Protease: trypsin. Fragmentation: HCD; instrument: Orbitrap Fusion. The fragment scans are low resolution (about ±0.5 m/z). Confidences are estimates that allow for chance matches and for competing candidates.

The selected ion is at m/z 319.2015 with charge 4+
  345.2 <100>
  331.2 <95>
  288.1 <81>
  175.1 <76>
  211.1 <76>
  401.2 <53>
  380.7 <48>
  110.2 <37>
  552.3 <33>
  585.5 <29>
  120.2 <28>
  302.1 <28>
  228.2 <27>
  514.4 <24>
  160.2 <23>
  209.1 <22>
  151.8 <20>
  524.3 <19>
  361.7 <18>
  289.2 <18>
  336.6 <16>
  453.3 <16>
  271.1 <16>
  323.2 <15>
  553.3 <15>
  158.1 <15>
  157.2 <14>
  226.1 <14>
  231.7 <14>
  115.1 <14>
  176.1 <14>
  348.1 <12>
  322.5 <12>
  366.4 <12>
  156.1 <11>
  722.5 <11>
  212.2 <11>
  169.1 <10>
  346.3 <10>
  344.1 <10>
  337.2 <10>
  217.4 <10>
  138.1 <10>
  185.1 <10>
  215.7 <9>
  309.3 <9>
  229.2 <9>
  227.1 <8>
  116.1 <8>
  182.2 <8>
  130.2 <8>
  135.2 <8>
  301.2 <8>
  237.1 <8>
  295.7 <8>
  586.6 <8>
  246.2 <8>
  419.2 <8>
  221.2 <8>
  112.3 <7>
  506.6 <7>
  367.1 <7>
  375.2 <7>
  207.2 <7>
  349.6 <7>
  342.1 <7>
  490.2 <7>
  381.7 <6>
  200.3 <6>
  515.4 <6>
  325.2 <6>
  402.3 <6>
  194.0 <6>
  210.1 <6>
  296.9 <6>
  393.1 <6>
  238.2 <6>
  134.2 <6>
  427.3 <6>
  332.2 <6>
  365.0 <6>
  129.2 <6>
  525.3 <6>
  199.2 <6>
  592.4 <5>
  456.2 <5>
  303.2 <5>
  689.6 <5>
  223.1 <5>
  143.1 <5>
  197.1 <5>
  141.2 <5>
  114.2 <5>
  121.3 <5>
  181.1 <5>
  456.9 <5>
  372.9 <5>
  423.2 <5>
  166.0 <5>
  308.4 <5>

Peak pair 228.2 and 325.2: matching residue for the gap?
The two peaks differ by 97.0; this matches proline (P), residue mass 97.1.

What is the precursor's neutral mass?
1272.777 Da; that is (m/z − 1.00728) times 4.

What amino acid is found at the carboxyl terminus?
R, arginine.

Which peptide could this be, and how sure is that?
1) ARPQVHALLLR | near certain, 99%

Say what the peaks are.
| m/z | ion |
|---|---|
| 175.1 | y1 |
| 288.1 | y2 |
| 401.2 | y3 |
| 514.4 | y4 |
| 585.5 | y5 |
| 722.5 | y6 |
| 361.7 | y6++ |
| 228.2 | b2 |
| 325.2 | b3 |
| 453.3 | b4 |
| 552.3 | b5 |
| 345.2 | b6++ |
| 380.7 | b7++ |
| 158.1 | y1-NH3 |
| 271.1 | y2-NH3 |
| 211.1 | b2-NH3 |
| 110.2 | immonium H |
| 402.3 | y3 M+1 |
| 515.4 | y4 M+1 |
| 553.3 | b5 M+1 |
| 586.6 | y5 M+1 |